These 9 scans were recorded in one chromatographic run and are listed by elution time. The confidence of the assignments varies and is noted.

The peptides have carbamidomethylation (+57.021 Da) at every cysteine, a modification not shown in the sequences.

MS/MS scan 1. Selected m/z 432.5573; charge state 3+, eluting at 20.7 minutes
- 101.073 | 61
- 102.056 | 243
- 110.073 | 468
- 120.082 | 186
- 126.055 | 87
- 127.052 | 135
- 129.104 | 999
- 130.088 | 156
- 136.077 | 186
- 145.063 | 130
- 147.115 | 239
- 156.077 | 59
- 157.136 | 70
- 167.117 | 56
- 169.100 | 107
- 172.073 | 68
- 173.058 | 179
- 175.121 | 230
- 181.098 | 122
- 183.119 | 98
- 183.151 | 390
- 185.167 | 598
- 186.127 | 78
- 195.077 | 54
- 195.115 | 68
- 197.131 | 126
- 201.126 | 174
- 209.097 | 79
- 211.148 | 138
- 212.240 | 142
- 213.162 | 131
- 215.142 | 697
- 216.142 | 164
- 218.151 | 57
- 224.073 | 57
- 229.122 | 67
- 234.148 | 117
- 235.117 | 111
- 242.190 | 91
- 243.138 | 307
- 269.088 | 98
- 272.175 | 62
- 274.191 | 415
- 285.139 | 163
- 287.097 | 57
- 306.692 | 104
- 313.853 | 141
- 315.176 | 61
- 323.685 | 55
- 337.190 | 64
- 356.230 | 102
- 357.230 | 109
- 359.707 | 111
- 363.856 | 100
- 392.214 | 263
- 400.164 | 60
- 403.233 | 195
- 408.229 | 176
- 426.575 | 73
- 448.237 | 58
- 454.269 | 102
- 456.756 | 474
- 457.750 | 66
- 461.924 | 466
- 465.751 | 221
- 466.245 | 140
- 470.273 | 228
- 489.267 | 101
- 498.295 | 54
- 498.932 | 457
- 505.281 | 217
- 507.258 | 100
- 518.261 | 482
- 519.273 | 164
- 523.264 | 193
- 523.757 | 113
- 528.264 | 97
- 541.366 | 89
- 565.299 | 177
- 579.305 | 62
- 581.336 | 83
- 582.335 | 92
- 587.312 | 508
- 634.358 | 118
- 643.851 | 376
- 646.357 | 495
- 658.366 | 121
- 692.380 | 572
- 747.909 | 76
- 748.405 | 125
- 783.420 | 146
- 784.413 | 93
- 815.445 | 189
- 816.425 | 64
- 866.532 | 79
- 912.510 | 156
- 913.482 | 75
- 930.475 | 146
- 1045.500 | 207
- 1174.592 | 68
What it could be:
  DGNPPPHFSISK [99%]
Calculated mass: 1294.6306 Da | Measured neutral mass: 1294.650 Da
Fragment annotation: imm(H) = 110.073, imm(F) = 120.082, y_1-H2O = 129.104, y_1-NH3 = 130.088, a_2 = 145.063, y_1 = 147.115, b_2 = 173.058, y_2 = 234.148, b_3-H2O = 269.088, b_3 = 287.097, y_9(3+) = 337.190, y_6(2+) = 359.707, y_7(2+) = 408.229, y_8-NH3(2+) = 448.237, y_8(2+) = 456.756, y_9(2+) = 505.281, y_5 = 581.336, y_7 = 815.445, y_8 = 912.510, b_10-NH3 = 1045.500

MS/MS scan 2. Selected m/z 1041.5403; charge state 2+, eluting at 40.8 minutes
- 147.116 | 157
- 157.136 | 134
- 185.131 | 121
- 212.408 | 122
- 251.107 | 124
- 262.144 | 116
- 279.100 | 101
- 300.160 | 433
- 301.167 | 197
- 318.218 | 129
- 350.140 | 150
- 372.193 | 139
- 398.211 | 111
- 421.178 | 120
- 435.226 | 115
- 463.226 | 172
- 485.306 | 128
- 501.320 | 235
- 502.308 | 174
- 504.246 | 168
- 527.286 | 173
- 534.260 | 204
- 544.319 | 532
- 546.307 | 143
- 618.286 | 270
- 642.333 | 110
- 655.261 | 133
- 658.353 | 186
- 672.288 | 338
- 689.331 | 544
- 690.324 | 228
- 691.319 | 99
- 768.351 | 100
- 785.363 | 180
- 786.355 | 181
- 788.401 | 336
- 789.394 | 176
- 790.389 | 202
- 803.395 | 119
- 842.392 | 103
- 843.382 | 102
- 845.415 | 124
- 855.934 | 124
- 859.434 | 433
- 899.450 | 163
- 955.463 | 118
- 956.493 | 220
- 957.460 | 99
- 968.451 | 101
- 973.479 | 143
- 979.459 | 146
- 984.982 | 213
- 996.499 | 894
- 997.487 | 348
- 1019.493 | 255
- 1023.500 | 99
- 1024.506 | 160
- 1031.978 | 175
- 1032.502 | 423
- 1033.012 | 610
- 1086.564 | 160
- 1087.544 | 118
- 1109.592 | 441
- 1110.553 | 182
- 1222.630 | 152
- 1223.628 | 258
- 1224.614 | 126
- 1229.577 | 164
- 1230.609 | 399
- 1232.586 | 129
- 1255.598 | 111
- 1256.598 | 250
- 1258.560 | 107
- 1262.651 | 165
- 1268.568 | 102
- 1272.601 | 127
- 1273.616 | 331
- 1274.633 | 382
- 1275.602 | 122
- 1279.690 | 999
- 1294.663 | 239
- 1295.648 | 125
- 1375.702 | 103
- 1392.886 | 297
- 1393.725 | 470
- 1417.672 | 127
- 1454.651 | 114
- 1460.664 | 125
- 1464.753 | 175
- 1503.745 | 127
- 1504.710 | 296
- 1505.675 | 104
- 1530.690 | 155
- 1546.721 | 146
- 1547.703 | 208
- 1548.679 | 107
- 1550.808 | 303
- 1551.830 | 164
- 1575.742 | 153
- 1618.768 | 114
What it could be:
  IGNSCGTIGLIHAVANNQDK [99%]
Calculated mass: 2081.0324 Da | Measured neutral mass: 2081.066 Da
Fragment annotation: y_1 = 147.116, y_2 = 262.144, b_4 = 372.193, y_4 = 504.246, y_5 = 618.286, b_7-H2O = 672.288, y_6 = 689.331, b_8-H2O = 785.363, b_8-NH3 = 786.355, y_7 = 788.401, b_9-H2O = 842.392, b_9-NH3 = 843.382, y_16(2+) = 855.934, y_8 = 859.434, y_17(2+) = 899.450, b_10-H2O = 955.463, y_18(2+) = 956.493, b_10 = 973.479, y_9-NH3 = 979.459, y_19(2+) = 984.982, y_9 = 996.499, precursor-H2O(2+) = 1032.502, precursor-NH3(2+) = 1033.012, b_11 = 1086.564, y_10 = 1109.592, y_11 = 1222.630, b_12 = 1223.628, y_12-NH3 = 1262.651, y_12 = 1279.690, b_13 = 1294.663, b_14-H2O = 1375.702, b_14 = 1393.725, b_15 = 1464.753, y_15 = 1550.808

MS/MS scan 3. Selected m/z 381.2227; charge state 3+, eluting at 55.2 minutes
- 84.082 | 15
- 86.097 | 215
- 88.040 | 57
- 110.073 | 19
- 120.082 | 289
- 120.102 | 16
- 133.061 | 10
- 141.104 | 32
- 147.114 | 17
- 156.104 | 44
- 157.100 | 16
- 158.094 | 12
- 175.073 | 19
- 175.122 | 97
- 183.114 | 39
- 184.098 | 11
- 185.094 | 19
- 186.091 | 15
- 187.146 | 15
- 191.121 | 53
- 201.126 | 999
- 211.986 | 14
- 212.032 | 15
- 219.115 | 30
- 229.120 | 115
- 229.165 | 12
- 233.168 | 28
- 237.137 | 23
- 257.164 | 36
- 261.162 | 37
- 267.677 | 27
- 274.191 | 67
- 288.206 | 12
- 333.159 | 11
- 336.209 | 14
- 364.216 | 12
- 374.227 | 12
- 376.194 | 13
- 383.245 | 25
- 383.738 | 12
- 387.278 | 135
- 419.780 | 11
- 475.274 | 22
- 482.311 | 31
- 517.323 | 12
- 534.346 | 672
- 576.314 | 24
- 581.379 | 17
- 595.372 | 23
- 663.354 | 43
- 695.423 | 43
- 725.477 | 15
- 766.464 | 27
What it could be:
  DLFANVVHVK [90%]
Calculated mass: 1140.6291 Da | Measured neutral mass: 1140.646 Da
Fragment annotation: imm(K-NH3) = 84.082, imm(L/I) = 86.097, a_1 = 88.040, imm(H) = 110.073, imm(F) = 120.082, y_1 = 147.114, internal-AN-CO = 158.094, internal-AN = 186.091, internal-FA-CO = 191.121, a_2 = 201.126, internal-FA = 219.115, b_2 = 229.120, internal-LF-CO = 233.168, internal-VH = 237.137, internal-LF = 261.162, internal-FAN = 333.159, b_3 = 376.194, y_3 = 383.245, y_7(2+) = 383.738, y_4 = 482.311, y_5 = 581.379, y_6 = 695.423, y_7 = 766.464

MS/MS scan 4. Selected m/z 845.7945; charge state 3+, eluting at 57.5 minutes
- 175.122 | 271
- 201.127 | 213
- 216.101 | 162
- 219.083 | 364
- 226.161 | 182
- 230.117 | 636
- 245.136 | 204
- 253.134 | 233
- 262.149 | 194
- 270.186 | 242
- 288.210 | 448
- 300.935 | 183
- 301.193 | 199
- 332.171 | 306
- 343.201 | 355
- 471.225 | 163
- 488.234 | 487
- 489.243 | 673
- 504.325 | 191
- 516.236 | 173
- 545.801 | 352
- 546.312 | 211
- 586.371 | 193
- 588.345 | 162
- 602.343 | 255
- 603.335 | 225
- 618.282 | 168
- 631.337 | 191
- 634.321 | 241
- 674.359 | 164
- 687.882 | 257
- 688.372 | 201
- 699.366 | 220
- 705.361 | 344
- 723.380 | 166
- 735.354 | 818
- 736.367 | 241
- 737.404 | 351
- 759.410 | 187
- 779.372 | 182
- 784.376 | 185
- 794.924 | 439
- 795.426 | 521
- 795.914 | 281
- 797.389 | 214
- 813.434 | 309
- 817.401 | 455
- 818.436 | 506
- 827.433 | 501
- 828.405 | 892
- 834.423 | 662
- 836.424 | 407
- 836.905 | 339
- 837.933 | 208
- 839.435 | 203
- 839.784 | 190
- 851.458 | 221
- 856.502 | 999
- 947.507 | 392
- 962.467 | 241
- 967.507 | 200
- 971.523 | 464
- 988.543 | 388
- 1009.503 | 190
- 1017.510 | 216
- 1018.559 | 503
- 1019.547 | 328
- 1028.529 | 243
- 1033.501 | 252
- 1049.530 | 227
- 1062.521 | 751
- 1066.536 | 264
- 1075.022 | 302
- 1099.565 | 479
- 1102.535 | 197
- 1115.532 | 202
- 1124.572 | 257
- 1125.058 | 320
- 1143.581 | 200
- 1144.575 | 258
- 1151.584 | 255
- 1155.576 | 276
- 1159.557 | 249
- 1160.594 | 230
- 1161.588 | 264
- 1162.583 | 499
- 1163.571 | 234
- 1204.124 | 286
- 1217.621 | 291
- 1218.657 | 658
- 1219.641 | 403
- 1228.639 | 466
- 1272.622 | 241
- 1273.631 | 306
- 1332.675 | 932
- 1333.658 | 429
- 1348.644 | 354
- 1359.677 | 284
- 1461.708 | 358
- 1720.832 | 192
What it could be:
  KPVIAAVHGGCIGGGVDLVTACDIR [90%]
Calculated mass: 2534.3097 Da | Measured neutral mass: 2534.362 Da
Fragment annotation: y_1 = 175.122, b_2 = 226.161, y_2 = 288.210, b_11(2+) = 545.801, b_12(2+) = 602.343, b_15(2+) = 687.882, y_14(2+) = 723.380, y_6 = 735.354, b_16(2+) = 737.404, b_17(2+) = 794.924, b_17(2+) isotope = 795.426, y_7-NH3 = 817.401, y_7 = 834.423, precursor-H2O(3+) = 839.784, b_18(2+) = 851.458, b_9-NH3 = 856.502, y_8 = 947.507, y_21(2+) = 1049.530, y_9 = 1062.521, b_23(2+) = 1124.572, y_10-H2O = 1143.581, y_10-NH3 = 1144.575, y_10 = 1161.588, y_24(2+) = 1204.124, y_13 = 1332.675

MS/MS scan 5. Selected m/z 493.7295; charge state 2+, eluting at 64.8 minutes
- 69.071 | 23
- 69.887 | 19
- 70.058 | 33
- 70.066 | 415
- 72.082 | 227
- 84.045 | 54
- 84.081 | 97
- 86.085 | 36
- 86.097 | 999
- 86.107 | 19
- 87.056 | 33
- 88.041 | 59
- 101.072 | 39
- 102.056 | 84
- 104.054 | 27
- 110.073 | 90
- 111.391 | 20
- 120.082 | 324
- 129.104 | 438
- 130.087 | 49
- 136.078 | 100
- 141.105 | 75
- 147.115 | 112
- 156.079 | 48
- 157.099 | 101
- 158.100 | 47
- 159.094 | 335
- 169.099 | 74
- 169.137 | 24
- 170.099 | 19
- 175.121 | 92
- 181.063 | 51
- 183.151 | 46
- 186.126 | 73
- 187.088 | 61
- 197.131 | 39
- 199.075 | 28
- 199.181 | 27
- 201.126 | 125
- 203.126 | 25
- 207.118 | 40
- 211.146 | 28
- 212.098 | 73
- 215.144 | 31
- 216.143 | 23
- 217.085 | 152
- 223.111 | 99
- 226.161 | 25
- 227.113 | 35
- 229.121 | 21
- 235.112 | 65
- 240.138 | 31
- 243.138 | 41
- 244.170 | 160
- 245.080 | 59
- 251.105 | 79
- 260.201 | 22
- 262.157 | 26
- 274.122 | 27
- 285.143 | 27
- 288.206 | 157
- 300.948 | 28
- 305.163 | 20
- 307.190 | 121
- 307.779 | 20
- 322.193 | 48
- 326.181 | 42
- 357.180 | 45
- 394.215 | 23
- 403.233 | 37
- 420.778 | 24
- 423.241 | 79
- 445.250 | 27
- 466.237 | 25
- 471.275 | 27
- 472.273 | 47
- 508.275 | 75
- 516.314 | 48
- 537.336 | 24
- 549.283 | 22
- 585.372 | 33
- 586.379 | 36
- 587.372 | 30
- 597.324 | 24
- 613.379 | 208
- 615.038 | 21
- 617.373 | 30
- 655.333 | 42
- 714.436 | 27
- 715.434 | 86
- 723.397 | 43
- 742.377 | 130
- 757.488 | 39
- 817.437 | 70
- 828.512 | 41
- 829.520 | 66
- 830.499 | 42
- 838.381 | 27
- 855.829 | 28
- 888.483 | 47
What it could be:
  DESFWFR [60%]
  other [40%]
Measured neutral mass: 985.444 Da
Fragment annotation: imm(E-H2O) = 84.045, a_1 = 88.041, imm(E) = 102.056, imm(F) = 120.082, imm(W) = 159.094, y_1 = 175.121, a_2 = 217.085, b_2 = 245.080, y_2-NH3 = 305.163, y_2 = 322.193, y_3 = 508.275, y_4 = 655.333, y_5 = 742.377

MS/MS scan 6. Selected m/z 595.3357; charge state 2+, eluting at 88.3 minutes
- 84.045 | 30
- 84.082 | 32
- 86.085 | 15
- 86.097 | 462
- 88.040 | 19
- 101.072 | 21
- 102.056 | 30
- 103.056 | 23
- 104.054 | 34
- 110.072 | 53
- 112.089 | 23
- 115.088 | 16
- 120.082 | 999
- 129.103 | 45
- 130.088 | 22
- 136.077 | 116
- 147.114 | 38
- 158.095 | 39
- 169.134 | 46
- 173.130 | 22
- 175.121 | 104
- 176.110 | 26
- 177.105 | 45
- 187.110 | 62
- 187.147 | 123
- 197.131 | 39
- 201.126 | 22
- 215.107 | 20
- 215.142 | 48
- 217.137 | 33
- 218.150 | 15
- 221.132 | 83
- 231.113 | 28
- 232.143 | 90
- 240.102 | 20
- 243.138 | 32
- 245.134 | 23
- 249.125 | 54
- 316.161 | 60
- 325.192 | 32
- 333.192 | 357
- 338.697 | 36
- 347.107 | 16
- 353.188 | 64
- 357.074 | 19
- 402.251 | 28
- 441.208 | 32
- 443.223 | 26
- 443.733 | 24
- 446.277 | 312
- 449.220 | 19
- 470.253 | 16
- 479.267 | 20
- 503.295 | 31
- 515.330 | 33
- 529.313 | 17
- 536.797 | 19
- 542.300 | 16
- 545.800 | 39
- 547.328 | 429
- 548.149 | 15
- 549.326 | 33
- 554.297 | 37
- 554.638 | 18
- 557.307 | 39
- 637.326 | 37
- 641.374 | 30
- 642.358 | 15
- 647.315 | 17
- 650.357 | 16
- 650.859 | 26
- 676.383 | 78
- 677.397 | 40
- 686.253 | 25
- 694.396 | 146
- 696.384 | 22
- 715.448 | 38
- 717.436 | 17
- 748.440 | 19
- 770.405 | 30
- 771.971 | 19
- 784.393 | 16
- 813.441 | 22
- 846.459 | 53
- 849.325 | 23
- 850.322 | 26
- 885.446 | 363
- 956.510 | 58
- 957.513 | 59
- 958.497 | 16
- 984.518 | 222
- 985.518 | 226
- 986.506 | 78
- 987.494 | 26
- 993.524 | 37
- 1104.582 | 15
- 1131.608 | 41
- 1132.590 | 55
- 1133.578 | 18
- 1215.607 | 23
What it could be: no confident match
Measured neutral mass: 1188.657 Da

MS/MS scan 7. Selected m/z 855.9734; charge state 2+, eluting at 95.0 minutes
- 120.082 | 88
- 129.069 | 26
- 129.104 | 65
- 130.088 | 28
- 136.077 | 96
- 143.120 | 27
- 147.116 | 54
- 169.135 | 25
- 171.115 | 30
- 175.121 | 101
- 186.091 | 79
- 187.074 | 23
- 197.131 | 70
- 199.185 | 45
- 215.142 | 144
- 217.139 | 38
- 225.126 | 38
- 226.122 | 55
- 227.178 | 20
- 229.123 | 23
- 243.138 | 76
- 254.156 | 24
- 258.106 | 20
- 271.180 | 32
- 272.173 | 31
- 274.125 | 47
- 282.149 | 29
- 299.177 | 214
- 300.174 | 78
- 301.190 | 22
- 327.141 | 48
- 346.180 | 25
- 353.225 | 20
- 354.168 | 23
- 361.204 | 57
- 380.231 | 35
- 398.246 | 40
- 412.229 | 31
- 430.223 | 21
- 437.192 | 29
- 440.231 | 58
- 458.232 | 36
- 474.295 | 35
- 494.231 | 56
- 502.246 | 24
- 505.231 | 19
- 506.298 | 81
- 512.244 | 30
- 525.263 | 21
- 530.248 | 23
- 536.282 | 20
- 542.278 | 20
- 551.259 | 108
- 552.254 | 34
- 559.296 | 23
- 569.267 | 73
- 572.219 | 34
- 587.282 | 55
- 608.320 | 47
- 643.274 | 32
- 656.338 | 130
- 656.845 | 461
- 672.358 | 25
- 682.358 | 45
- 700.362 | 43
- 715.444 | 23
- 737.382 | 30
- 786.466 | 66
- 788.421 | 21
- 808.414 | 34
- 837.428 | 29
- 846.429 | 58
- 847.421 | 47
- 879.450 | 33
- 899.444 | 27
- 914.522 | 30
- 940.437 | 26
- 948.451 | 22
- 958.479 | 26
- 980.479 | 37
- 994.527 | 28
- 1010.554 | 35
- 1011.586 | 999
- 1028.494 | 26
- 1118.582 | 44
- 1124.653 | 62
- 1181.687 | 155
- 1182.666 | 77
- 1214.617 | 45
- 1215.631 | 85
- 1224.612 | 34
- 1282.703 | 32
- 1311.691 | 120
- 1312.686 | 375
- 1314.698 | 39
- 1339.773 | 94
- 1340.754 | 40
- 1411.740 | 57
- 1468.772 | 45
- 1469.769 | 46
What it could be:
  EIEGTGLPQAQLLWR [99%]
Calculated mass: 1709.9101 Da | Measured neutral mass: 1709.932 Da
Fragment annotation: y_1 = 175.121, a_2 = 215.142, b_2-H2O = 225.126, b_2 = 243.138, b_3-H2O = 354.168, y_2 = 361.204, y_3 = 474.295, y_8(2+) = 506.298, b_5-H2O = 512.244, b_5 = 530.248, b_6-H2O = 569.267, b_6 = 587.282, a_7 = 672.358, b_7-H2O = 682.358, b_7 = 700.362, y_5 = 715.444, y_6 = 786.466, y_7 = 914.522, y_8 = 1011.586, y_9 = 1124.653, y_10 = 1181.687, y_11 = 1282.703, y_12 = 1339.773, y_13 = 1468.772, y_13 isotope = 1469.769

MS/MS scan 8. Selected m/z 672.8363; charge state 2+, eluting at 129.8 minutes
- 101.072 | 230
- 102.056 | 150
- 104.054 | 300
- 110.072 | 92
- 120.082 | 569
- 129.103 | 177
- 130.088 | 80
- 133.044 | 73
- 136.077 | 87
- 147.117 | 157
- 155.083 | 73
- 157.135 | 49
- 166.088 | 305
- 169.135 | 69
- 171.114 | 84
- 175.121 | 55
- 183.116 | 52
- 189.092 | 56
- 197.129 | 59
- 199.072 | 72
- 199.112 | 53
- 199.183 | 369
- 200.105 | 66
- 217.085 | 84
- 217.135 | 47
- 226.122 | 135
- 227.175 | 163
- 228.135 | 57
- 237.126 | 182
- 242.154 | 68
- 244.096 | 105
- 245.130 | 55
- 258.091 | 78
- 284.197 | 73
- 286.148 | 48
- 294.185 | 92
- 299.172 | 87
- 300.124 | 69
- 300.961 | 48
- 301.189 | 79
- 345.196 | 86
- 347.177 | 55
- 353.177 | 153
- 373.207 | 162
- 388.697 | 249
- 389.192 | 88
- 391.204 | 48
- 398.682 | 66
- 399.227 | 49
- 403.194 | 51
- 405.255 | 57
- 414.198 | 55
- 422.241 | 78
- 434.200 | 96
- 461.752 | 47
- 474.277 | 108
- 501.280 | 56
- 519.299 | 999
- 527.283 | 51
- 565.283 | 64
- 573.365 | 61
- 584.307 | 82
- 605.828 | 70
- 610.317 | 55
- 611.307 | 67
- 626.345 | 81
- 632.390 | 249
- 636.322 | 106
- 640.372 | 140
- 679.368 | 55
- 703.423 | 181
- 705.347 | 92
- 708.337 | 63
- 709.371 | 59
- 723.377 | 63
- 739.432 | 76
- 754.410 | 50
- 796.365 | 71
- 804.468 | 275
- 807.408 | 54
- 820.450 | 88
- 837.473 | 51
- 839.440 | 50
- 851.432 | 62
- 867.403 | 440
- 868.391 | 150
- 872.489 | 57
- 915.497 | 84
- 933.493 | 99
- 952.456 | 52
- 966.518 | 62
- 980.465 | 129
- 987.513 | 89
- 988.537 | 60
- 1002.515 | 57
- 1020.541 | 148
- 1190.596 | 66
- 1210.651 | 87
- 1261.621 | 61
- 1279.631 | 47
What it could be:
  CPPPLACALQAF [85%]
  other [15%]
Calculated mass: 1343.6366 Da | Measured neutral mass: 1343.658 Da
Fragment annotation: imm(Q) = 101.072, imm(F) = 120.082, a_1 = 133.044, y_1 = 166.088, y_2 = 237.126, b_2 = 258.091, b_5 = 565.283, b_6 = 636.322, b_7 = 796.365, b_8 = 867.403, b_9 = 980.465

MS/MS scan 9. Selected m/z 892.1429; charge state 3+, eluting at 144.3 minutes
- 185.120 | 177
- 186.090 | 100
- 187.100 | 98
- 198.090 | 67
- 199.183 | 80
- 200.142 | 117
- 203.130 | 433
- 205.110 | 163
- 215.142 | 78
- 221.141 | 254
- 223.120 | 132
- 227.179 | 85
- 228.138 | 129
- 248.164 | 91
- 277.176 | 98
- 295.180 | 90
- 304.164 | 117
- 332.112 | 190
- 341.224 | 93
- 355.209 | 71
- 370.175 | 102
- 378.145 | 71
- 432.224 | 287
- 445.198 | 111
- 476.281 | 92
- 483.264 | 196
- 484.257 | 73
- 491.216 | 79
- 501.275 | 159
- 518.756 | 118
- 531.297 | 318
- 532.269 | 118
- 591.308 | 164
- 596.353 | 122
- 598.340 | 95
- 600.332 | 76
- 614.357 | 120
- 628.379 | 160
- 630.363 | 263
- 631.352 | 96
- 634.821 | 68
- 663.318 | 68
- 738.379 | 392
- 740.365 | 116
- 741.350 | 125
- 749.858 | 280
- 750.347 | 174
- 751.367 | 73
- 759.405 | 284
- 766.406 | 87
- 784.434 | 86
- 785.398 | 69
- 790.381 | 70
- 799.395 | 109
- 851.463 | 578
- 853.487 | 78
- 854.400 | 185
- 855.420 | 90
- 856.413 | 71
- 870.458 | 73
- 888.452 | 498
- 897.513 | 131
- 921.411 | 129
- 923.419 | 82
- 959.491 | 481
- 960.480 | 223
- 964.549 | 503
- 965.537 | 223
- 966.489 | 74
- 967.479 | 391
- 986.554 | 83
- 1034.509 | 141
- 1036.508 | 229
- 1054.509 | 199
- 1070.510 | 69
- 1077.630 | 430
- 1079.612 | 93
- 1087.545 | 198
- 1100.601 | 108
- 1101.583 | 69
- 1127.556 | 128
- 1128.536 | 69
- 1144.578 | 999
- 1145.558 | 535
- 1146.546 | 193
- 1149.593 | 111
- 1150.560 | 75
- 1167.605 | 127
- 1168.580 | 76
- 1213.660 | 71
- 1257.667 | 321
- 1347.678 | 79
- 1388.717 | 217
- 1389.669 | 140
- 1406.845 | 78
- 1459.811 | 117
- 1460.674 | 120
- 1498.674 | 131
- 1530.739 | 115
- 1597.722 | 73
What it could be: no confident match
Measured neutral mass: 2673.407 Da

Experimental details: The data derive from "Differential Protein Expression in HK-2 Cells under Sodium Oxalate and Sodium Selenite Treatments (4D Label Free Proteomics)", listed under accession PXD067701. Sample from Homo sapiens. Conditions of this sample: strain: HK-2; material: cells; treatment: sodium oxalate. The sample was digested using trypsin. Recorded with HCD fragmentation (instrument: Q Exactive).